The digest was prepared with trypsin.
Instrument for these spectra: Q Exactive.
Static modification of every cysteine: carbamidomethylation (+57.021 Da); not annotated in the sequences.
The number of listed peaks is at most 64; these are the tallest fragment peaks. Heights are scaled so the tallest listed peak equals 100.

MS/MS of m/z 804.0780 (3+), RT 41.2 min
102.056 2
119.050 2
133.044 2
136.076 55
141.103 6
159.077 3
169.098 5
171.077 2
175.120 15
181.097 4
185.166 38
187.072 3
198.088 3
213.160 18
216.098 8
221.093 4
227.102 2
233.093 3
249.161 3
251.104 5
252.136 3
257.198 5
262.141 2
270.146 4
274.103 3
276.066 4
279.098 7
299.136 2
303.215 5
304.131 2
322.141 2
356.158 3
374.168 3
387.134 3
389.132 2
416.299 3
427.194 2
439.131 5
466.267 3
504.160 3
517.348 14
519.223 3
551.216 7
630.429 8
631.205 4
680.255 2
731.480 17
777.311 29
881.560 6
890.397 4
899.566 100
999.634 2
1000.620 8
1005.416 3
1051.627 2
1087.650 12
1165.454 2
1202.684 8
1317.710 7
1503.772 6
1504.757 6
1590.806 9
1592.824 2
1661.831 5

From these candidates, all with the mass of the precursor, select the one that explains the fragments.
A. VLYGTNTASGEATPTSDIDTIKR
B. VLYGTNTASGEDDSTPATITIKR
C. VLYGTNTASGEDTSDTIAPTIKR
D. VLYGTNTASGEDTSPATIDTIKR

It is B, VLYGTNTASGEDDSTPATITIKR.

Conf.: 99%
Fragment annotation:
- 102.056: immonium E
- 136.076: immonium Y
- 141.103: int. PA-CO
- 159.077: int. GT
- 169.098: int. PA
- 175.120: y1
- 185.166: a2
- 187.072: int. GE
- 198.088: int. TN-H2O
- 213.160: b2
- 216.098: int. TN
- 221.093: int. YG
- 252.136: int. TPA-H2O
- 270.146: int. TPA
- 274.103: int. SGE
- 303.215: y2
- 304.131: int. YGT-H2O
- 322.141: int. YGT
- 374.168: int. GTNT
- 389.132: int. SGED
- 416.299: y3
- 517.348: y4
- 630.429: y5
- 731.480: y6
- 881.560: y8-H2O
- 899.566: y8
- 1000.620: y9
- 1087.650: y10
- 1202.684: y11
- 1317.710: y12
- 1503.772: y14
- 1590.806: y15
- 1661.831: y16